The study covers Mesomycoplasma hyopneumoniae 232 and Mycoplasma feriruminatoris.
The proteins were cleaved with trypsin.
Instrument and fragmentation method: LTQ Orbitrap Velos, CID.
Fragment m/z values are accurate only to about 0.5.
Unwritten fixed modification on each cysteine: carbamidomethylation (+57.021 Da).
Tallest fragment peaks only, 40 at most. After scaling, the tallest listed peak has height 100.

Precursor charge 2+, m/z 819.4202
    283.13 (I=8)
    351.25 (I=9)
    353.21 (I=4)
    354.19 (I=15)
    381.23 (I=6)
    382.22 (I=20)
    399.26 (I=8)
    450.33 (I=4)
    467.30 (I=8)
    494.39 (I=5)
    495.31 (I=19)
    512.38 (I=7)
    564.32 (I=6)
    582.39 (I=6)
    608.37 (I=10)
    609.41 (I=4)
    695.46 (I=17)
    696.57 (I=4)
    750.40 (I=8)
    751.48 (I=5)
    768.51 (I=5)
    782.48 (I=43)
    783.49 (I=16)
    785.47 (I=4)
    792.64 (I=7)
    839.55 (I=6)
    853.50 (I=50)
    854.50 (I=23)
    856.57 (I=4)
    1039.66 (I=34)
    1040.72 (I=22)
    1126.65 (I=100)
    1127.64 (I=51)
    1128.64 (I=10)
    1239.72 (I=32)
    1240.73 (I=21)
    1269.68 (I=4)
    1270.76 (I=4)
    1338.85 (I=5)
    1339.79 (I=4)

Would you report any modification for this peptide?
No.

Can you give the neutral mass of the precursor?
In daltons, 1636.826, from (m/z − 1.00728) × 2.

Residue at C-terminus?
Lysine, i.e. K.

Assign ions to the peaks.
| m/z | ion |
|---|---|
| 351.25 | y3 |
| 608.37 | y6 |
| 695.46 | y7 |
| 782.48 | y8 |
| 853.50 | y9 |
| 1039.66 | y10 |
| 1126.65 | y11 |
| 1239.72 | y12 |
| 1338.85 | y13 |
| 399.26 | b4 |
| 512.38 | b5 |
| 785.47 | b7 |
| 856.57 | b8 |
| 283.13 | b3-NH3 |
| 381.23 | b4-H2O |
| 382.22 | b4-NH3 |
| 494.39 | b5-H2O |
| 495.31 | b5-NH3 |
| 582.39 | b6-NH3 |
| 768.51 | b7-NH3 |
| 839.55 | b8-NH3 |
| 1269.68 | b13-H2O |
| 1270.76 | b13-NH3 |
| 609.41 | y6 13C |
| 696.57 | y7 13C |
| 783.49 | y8 13C |
| 854.50 | y9 13C |
| 1040.72 | y10 13C |
| 1127.64 | y11 13C |
| 1240.73 | y12 13C |
| 1339.79 | y13 13C |

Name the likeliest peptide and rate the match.
QGNVISWASSGSIGFK
Confidence in the match: 99%

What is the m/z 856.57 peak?
The ion b8 accounts for m/z 856.57: the first 8 residues (QGNVISWA), charge 1+.